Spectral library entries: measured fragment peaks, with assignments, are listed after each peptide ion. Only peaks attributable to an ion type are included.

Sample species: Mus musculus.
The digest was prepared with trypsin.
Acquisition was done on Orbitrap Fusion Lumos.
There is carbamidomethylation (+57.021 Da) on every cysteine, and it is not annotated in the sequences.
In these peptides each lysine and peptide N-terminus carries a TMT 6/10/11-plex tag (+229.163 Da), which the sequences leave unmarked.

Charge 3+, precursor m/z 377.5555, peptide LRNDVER
  157.11/6 <y1-H2O+>
  158.09/28 <y1-NH3+>
  175.12/100 <y1+>
  201.12/5 <VE-CO internal>
  229.12/4 <VE internal>
  230.08/5 <ND internal>
  230.17/74 <intact tag>
  250.18/17 <b2++>
  286.15/11 <y2-H2O+>
  287.14/12 <y2-NH3+>
  304.16/27 <y2+>
  307.20/7 <b3++>
  315.26/17 <a1+>
  343.25/23 <b1+>
  364.72/57 <b4++>
  403.23/34 <y3+>
  482.33/12 <b2-NH3+>
  518.26/8 <y4+>
  596.37/8 <b3-NH3+>
  615.27/5 <y5-NH3+>
  632.30/12 <y5+>
  711.40/10 <b4-NH3+>
  771.37/7 <y6-NH3+>
Probability correct: 0.99

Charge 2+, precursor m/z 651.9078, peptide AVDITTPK
  230.17/88 <intact tag>
  273.21/22 <a1+>
  301.21/42 <b1+>
  372.28/10 <a2+>
  376.28/21 <y1+>
  400.28/18 <b2+>
  473.33/100 <y2+>
  515.30/91 <b3+>
  556.37/4 <y3-H2O+>
  574.38/15 <y3+>
  600.39/4 <a4+>
  628.39/21 <b4+>
  642.90/2 <prec-H2O++>
  657.41/3 <y4-H2O+>
  675.43/18 <y4+>
  701.44/3 <a5+>
  711.43/7 <b5-H2O+>
  729.44/20 <b5+>
  788.51/14 <y5+>
  802.49/6 <a6+>
  812.47/10 <b6-H2O+>
  830.48/14 <b6+>
  903.54/9 <y6+>
  1002.61/5 <y7+>
Probability correct: 0.99